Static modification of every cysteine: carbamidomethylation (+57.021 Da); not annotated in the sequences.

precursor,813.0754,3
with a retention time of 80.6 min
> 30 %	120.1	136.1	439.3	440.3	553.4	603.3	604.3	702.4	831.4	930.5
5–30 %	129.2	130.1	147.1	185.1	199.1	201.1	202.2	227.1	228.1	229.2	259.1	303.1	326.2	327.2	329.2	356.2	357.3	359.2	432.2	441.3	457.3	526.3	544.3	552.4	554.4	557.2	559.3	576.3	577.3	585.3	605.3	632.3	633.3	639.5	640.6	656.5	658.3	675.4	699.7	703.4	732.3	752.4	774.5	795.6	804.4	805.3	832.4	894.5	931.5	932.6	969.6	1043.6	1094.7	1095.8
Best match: SNFNLVVNDVEYLVEVPEETK [very strong]
Mods: none
Molecular formula: C109H169N25O38
Theoretical neutral mass: 2436.2060 Da
Precursor mass error: -0.7 ppm
Explained intensity: 41%
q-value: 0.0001
Source protein: Calcium uniporter protein (A0A913WQA4)
Residues: 122-142
Order not fixed by the main ion series: S1-N2, F3-L5, N8-Y12, P17-T20
Peak labels:
- imm F, 120.1
- y(1)-H2O, 129.2
- imm Y, 136.1
- y(1), 147.1
- b(2)-NH3, 185.1
- b(2), 202.2
- y(3)-H2O, 359.2
- b(5)-NH3, 559.3
- b(5), 576.3
- y(5)-H2O, 585.3
- y(5), 603.3
- y(5) isotope, 604.3
- b(6)-NH3, 658.3
- b(6), 675.4
- y(6), 702.4
- y(6) isotope, 703.4
- b(7), 774.5
- y(7), 831.4
- y(8), 930.5
- y(9), 1043.6

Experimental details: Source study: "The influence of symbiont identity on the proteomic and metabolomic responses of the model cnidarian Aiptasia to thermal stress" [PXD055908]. Taxonomy: Exaiptasia diaphana. The peptides come from proteins digested with trypsin. The instrument in this experiment was Orbitrap Fusion Lumos; ions were fragmented by HCD. MS2 resolution: low (0.5 m/z tolerance).